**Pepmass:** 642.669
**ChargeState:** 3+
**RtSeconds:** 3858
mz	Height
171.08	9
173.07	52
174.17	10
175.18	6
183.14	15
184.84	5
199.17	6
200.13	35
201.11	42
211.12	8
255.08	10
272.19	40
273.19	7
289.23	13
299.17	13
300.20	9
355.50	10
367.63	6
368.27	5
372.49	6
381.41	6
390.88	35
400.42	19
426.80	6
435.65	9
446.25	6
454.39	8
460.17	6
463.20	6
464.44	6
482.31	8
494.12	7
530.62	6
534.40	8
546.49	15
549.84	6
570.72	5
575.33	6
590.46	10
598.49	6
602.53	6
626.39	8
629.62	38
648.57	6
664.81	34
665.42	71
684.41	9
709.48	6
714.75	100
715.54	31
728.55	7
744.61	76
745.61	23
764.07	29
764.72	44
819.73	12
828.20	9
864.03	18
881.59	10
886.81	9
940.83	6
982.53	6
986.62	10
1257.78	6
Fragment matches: y4 534.40, y6 +PL 744.61, y7 +H 881.59, y8 +T 982.53, y10 +C[+57.0215]D 1257.78, y10++ 629.62, y11++ +A 664.81, y12++ +V 714.75, y13++ +V 764.07, b2 +SL 201.11, b4 +AQ 400.42, b6 +VV 598.49, b2-H2O 183.14, b5-NH3 482.31, a2 173.07, y2 or b3 272.19, y14++ or b15++ 828.20, y6 isotope 745.61
Likeliest peptide: SLAQVVAC[+57.0215]DTHPLYVPR (firm, 99%)
PTMs: carbamidomethylation on C8
Chemical formula: C85H136N24O25S
Monoisotopic mass: 1924.9829 Da
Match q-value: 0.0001
Residues the ladder does not order: S1-L2, A3-Q4, C8-D9, P12-L13, Y14-R17

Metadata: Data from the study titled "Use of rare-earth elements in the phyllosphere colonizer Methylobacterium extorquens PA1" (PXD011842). Organism(s): Methylorubrum extorquens PA1. Sample conditions: strain: PA1; material: bacterial cells. The enzyme used for digestion was trypsin. Setup: Orbitrap Fusion, HCD. Fragment masses are of low resolution, good to about 0.5 m/z.